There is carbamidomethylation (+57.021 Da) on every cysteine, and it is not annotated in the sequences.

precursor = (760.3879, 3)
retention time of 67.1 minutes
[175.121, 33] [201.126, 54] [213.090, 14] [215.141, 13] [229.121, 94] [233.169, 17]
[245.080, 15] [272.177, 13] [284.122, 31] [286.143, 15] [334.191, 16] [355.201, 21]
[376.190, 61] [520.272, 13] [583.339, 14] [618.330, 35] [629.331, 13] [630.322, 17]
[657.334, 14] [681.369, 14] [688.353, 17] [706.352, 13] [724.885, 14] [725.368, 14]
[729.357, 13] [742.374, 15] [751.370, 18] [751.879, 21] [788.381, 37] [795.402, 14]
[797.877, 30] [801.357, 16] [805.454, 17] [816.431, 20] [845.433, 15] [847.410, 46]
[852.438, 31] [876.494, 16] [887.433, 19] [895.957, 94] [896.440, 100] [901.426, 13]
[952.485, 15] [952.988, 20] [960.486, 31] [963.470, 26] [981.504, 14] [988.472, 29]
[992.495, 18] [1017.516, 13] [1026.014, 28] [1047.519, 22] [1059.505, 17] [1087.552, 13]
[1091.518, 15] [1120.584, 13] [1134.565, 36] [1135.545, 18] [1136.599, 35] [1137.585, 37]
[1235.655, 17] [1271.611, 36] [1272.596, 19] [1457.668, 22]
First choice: VEFLPVHWHSSLGGDATGVDR - 99%
Modified residues: none
Elemental formula: C102H151N29O31
Explained intensity: 39%
Cleavages seen: 11 of 20
Protein match: SEC23-interacting protein (SEC23IP, Q9Y6Y8)
Residues: 495-515
Measured neutral mass: 2278.142 Da
Order taken from the database: V1-E2, L4-P5, L12-D15, A16-D20
Matched peaks:
[175.121, 33] [y1+] [201.126, 54] [a2+] [213.090, 14] [?] [215.141, 13] [?] [229.121, 94] [b2+] [233.169, 17] [?]
[245.080, 15] [?] [272.177, 13] [?] [284.122, 31] [?] [286.143, 15] [?] [334.191, 16] [internal PVH] [355.201, 21] [?]
[376.190, 61] [b3+] [520.272, 13] [internal PVHW] [583.339, 14] [?] [618.330, 35] [y6+] [629.331, 13] [?] [630.322, 17] [?]
[657.334, 14] [internal PVHWH] [681.369, 14] [?] [688.353, 17] [?] [706.352, 13] [?] [724.885, 14] [?] [725.368, 14] [?]
[729.357, 13] [y14++] [742.374, 15] [?] [751.370, 18] [?] [751.879, 21] [?] [788.381, 37] [?] [795.402, 14] [?]
[797.877, 30] [y15++] [801.357, 16] [?] [805.454, 17] [?] [816.431, 20] [?] [845.433, 15] [?] [847.410, 46] [y16++]
[852.438, 31] [?] [876.494, 16] [?] [887.433, 19] [y17-NH3++] [895.957, 94] [?] [896.440, 100] [?] [901.426, 13] [?]
[952.485, 15] [y18++] [952.988, 20] [y18++ M+1] [960.486, 31] [y10+] [963.470, 26] [?] [981.504, 14] [?] [988.472, 29] [?]
[992.495, 18] [?] [1017.516, 13] [y19-NH3++] [1026.014, 28] [y19++] [1047.519, 22] [y11+] [1059.505, 17] [?] [1087.552, 13] [?]
[1091.518, 15] [?] [1120.584, 13] [?] [1134.565, 36] [y12+] [1135.545, 18] [?] [1136.599, 35] [?] [1137.585, 37] [?]
[1235.655, 17] [?] [1271.611, 36] [y13+] [1272.596, 19] [?] [1457.668, 22] [?]

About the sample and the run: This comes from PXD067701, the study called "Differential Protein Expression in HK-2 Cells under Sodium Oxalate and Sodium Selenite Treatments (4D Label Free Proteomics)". Sample origin: Homo sapiens. Recorded for this sample: strain: HK-2; material: cells. Digestion of the proteins employed trypsin. How were the spectra acquired? On Q Exactive, using HCD.